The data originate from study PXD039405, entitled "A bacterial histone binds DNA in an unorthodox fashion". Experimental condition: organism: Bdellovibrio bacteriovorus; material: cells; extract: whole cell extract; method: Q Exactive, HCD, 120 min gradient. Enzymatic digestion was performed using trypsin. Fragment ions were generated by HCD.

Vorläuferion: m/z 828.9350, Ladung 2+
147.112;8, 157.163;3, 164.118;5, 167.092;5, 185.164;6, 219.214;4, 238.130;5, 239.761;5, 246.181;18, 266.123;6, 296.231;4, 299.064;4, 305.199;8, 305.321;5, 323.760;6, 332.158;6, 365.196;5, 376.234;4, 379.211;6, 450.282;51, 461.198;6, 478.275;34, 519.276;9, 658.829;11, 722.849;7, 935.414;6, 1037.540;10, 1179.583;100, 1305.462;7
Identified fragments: 147.112 y(1); 185.164 a(2); 246.181 y(2); 266.123 internal AGH; 332.158 internal PAY; 379.211 internal LAGH; 450.282 a(5); 461.198 internal PAYE; 478.275 b(5); 519.276 y(5); 658.829 y(12)++; 722.849 y(14)++; 1037.540 b(10); 1179.583 y(11)
Proposed peptides:
1) VLAGHPAYEVTSGEVK	strong, 90%
PTMs: none
Formula: C74H117N19O24
Calculated mass: 1655.8519 Da
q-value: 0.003
Protein: Iron-regulated ABC transporter ATPase subunit SufC (sufC, Q6MRA5)
Position in protein: 48-63
Precursor neutral mass: 1655.855 Da